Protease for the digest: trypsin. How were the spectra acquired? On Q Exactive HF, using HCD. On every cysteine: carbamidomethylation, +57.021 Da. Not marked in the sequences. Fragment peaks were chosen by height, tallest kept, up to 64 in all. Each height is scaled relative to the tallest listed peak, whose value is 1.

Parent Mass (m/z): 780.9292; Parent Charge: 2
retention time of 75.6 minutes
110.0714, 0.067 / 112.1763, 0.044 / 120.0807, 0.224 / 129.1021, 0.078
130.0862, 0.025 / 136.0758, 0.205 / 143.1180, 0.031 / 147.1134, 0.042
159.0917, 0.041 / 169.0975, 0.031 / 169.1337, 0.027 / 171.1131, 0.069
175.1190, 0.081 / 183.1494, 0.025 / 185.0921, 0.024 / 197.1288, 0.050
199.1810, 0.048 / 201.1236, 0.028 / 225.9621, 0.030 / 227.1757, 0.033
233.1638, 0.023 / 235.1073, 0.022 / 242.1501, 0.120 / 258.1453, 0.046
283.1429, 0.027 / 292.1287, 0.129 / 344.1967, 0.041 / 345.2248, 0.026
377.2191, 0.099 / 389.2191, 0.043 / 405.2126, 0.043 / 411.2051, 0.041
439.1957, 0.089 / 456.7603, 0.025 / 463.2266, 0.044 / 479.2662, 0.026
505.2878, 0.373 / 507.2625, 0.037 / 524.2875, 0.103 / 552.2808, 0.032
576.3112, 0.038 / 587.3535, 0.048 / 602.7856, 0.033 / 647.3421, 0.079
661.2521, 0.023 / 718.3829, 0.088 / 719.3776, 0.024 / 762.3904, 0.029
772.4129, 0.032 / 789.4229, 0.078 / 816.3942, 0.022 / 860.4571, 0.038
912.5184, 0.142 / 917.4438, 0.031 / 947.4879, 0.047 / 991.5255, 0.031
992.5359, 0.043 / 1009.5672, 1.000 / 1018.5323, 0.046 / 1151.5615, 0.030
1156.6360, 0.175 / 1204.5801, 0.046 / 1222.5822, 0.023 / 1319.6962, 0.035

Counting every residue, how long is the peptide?
The peptide has 14 residues.

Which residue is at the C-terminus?
Arginine, i.e. R.

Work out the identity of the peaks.
y1+ +R 175.1190 | y3+ +GL 345.2248 | y5+ +LE 587.3535 | y8+ +PLD 912.5184 | y8++ 456.7603 | y9+ +P 1009.5672 | y9++ 505.2878 | y10+ +F 1156.6360 | y11+ +Y 1319.6962 | b2+ +IG 171.1131 | b3+ +A 242.1501 | b4+ +Y 405.2126 | b5+ +F 552.2808 | y9-NH3+ 992.5359 | a2+ 143.1180 | a4+ 377.2191 | a5+ 524.2875 | p-NH3++ 772.4129 | AY internal 235.1073 | GAY internal 292.1287 | GAYF internal 439.1957 | immonium F 120.0807 | immonium Y 136.0758

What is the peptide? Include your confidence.
IGAYFPPLDLEGLR (probable, 90%)

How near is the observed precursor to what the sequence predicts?
Taking 780.9247 as the calculated m/z, the error equals +5.8 ppm.